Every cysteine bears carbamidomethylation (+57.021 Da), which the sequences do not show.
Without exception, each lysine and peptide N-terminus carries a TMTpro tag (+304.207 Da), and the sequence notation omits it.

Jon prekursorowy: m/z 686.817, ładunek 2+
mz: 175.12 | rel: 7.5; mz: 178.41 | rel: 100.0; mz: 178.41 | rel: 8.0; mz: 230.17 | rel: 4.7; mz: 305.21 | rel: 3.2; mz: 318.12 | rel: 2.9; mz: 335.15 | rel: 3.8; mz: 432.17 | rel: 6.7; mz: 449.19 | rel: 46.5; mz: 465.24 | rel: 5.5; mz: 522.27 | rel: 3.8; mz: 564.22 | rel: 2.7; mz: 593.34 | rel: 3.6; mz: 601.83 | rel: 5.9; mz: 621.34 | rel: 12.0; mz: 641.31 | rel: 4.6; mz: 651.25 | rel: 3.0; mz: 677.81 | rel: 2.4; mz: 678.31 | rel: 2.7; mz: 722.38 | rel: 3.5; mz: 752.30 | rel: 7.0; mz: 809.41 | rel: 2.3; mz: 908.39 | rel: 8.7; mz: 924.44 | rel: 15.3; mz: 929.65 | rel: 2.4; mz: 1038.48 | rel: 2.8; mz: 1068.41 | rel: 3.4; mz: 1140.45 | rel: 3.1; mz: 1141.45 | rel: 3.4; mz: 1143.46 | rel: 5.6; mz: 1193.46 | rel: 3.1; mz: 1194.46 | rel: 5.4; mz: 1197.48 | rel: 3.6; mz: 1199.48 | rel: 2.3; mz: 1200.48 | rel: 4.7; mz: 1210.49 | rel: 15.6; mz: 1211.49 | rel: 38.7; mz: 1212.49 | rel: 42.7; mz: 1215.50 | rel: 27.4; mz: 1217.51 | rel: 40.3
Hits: {"CGVTSDNCR": 0.99}
Mods: only the fixed ones | Theoretical neutral mass: 1371.6196 Da | Intensity explained: 31% | Backbone bonds with an ion: 8 of 8 | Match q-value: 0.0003 | Species: Homo sapiens | Precursor neutral mass: 1371.619 Da | Peptide ends: one end was not made by the enzyme | Order taken from the database: none
Annotation: 175.12 is y1; 305.21 is whole tag; 318.12 is y2-NH3; 335.15 is y2; 432.17 is y3-NH3; 449.19 is y3; 465.24 is b1; 522.27 is b2; 564.22 is y4; 593.34 is a3; 621.34 is b3; 651.25 is y5; 677.81 is p-H2O++; 678.31 is p-NH3++; 722.38 is b4; 752.30 is y6; 809.41 is b5; 908.39 is y8; 924.44 is b6; 1038.48 is b7

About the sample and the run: The sample was sourced from Homo sapiens. HCT116 NP-40 lysates treated 30 min with 1 mM metabolite or water, heated 48-58 °C, soluble fraction pooled, SP3 trypsin/LysC digestion, TMTpro labelling, basic RP fractionation (12 fractions), nanoLC-MS/MS on Orbitrap Fusion Lumos, HCD MS2. Recorded for this sample: strain: HCT116; material: cell lysate; extract: soluble fraction after 48-58 °C heat gradient; multiplexed treatments: water control, O-acetyl-ADP-ribose, ADP-ribose, nicotinamide, NAD, AMP (1 mM each). The peptides come from proteins digested with trypsin. Mass spectrometer: Orbitrap Fusion Lumos. Fragmentation method: HCD.